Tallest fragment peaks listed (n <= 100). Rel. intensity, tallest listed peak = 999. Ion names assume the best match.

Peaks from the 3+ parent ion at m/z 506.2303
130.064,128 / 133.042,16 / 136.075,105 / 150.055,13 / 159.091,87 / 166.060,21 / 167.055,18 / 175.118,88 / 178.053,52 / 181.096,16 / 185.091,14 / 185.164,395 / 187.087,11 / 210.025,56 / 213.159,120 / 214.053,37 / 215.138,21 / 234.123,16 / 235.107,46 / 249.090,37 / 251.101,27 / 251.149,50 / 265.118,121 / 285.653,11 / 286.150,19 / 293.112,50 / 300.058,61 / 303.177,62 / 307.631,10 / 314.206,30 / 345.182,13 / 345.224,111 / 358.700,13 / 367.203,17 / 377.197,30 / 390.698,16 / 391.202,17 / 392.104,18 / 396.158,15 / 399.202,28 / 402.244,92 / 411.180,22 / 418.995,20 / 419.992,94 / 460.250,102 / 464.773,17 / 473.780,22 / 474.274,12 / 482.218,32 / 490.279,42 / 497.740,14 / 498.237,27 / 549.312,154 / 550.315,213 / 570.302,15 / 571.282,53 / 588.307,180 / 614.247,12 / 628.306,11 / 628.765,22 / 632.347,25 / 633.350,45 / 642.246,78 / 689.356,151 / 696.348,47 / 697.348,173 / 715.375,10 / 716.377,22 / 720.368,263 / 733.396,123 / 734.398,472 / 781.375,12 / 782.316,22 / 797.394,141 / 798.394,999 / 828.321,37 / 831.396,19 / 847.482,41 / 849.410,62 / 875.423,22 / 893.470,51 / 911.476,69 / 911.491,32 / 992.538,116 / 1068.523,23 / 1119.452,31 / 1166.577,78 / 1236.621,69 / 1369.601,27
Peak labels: 133.04 [imm C(cam)] | 159.09 [imm W] | 175.12 [y1] | 251.15 [b2] | 285.65 [y5-H2O 2+] | 345.18 [y6 2+] | 345.22 [y3] | 411.18 [b3] | 460.25 [y4] | 482.22 [b4] | 570.30 [y5-H2O] | 571.28 [y5-NH3] | 588.31 [y5] | 614.25 [a5] | 642.25 [b5] | 689.36 [y6] | 828.32 [b6] | 875.42 [y7]
Putative IDs:
#1 IHC[Carbamidomethyl]AC[Carbamidomethyl]WTQDGLR (prob. 99%)
Formula: C63H97N21O19S2
Mass error: -1.3 ppm
Share of listed intensity explained: 17%
Backbone bonds with an ion: 9 of 11
Protein match: WD repeat and coiled-coil-containing protein (WDCP, Q9H6R7)
Location: 159-170
Species: Homo sapiens
Stretches of unproven order: I1-H2, G10-L11

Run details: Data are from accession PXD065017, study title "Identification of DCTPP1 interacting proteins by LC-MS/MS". Origin (species): Homo sapiens. Recorded for this sample: strain: HTR-8/SVneo; material: cell lysate; treatment: anti-HA immunoprecipitation; extract: anti-HA immunoprecipitate, in-gel tryptic digest. Protease: trypsin. Spectra were acquired on Orbitrap Eclipse. Peaks come from MaxQuant's processed lists, in which most multiply charged fragments are given as 1+.